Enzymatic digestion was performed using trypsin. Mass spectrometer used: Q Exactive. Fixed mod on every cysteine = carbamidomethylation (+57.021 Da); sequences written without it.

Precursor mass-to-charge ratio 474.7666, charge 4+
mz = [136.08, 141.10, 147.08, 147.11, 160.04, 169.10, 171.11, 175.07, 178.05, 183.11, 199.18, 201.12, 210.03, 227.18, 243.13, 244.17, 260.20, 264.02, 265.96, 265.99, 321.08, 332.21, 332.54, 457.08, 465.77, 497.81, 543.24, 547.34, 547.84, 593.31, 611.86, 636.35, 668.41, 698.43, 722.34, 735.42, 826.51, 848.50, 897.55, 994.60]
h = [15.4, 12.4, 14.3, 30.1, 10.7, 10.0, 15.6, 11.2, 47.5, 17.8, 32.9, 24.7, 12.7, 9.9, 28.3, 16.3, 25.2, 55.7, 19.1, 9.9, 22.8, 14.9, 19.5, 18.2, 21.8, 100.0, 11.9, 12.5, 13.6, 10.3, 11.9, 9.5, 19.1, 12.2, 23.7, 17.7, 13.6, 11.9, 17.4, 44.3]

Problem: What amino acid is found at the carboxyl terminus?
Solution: Lysine, symbol K.

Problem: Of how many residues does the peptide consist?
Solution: Length: 18 residues.

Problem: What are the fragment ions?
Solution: y1 +K 147.11, y2 +L 260.20, y6 698.43, y7 +K 826.51, y8 +A 897.55, y9 +P 994.60, y9(2+) 497.81, y9(3+) 332.21, y10(2+) +V 547.34, y11(2+) +E 611.86, y12(2+) +I 668.41, b2 +LG 171.11, b6-H2O 543.24, int. PAKTTH 636.35, y10(2+) M+1 547.84

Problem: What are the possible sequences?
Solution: LGSSSEIEVPAKTTHVLK, probability 99%

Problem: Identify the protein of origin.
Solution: MICOS complex subunit MIC27 (APOOL, Q6UXV4, Homo sapiens), residues 201 to 218.

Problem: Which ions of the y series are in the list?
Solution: y1, y2, y6, y7, y8, y9, y10, y11 and y12.

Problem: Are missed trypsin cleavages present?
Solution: Uncut after K12; total 1.